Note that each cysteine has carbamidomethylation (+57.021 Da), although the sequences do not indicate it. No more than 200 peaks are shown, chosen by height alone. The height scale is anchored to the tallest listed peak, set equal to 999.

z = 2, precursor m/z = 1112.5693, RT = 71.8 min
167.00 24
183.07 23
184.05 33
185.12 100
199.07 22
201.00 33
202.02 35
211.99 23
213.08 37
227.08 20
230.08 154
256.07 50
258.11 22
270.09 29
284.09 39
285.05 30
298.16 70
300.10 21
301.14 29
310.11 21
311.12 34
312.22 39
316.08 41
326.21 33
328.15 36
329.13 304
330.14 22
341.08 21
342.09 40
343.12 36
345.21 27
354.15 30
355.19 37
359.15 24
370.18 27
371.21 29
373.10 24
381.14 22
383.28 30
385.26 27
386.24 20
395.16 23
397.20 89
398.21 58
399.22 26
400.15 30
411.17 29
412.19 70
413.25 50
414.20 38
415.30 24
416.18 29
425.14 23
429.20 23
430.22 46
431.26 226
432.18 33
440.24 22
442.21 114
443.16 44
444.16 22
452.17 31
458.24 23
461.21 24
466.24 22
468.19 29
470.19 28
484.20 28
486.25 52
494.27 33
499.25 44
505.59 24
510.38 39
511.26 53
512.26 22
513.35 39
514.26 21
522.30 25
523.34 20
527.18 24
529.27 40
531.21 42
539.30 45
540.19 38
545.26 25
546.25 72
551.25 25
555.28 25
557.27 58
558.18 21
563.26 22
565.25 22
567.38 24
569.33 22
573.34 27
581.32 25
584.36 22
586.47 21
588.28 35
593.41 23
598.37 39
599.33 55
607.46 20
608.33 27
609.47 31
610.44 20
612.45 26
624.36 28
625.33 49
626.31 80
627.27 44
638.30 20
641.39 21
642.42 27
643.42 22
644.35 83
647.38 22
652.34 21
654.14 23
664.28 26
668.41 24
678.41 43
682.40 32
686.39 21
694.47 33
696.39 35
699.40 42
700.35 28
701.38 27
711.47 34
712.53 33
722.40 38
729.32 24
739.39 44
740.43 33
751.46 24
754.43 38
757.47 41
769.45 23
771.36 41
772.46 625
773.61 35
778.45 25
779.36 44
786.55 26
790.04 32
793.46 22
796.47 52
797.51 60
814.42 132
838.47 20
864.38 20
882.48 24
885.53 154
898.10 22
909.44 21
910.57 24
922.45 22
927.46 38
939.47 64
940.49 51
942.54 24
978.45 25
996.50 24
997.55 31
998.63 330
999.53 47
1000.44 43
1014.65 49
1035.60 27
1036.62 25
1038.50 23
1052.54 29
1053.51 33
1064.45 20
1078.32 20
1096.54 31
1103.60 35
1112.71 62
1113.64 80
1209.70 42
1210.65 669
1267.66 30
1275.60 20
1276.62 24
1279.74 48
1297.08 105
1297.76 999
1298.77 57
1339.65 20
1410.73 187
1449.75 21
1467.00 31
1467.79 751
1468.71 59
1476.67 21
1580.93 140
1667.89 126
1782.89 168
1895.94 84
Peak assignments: 185.12: y1, 211.99: b2-H2O, 213.08: b2-NH3, 230.08: b2, 301.14: a3, 311.12: b3-H2O, 312.22: b3-NH3, 329.13: b3, 425.14: b4-NH3, 431.26: y3, 432.18: y3 isotope, 442.21: b4, 443.16: b4 isotope, 539.30: b5-H2O, 546.25: y4, 557.27: b5, 558.18: b5 isotope, 626.31: b6-H2O, 644.35: b6, 739.39: b7-H2O, 754.43: y6-H2O, 757.47: b7, 772.46: y6, 773.61: y6 isotope, 796.47: b8-H2O, 814.42: b8, 885.53: y7, 909.44: b9-H2O, 927.46: b9, 996.50: b10-H2O, 998.63: y8, 999.53: y8 isotope, 1096.54: y9-NH3, 1210.65: y10, 1297.76: y11, 1298.77: y11 isotope, 1339.65: b13, 1410.73: y12, 1449.75: y13-H2O, 1467.79: y13, 1468.71: y13 isotope, 1580.93: y14, 1667.89: y15, 1782.89: y16, 1895.94: y17
ID: NDVLDSLGISPDLLPEDFVR[+10.0083]
P(correct): 99%
Mods: a heavy SILAC label on R20
Precursor mass error: -2.6 ppm
Explained intensity: 56%
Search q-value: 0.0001
Protein match: SUMO-activating enzyme subunit 1 (SAE1, Q9UBE0)
Species: Homo sapiens

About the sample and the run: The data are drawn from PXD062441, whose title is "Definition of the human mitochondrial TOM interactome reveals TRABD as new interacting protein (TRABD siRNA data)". Taxon: Homo sapiens. Sample details: strain: HEK293 Flp-In T-REx; material: whole cell lysate; medium: SILAC DMEM high glucose with 10% dialyzed FBS; time: 72 h after siRNA transfection; silac mix: TRABD siRNA versus non-targeting siRNA. The protein sample was treated with trypsin for digestion. Which instrument and fragmentation? Orbitrap Ascend and HCD. Fragment tolerance: 0.5 m/z.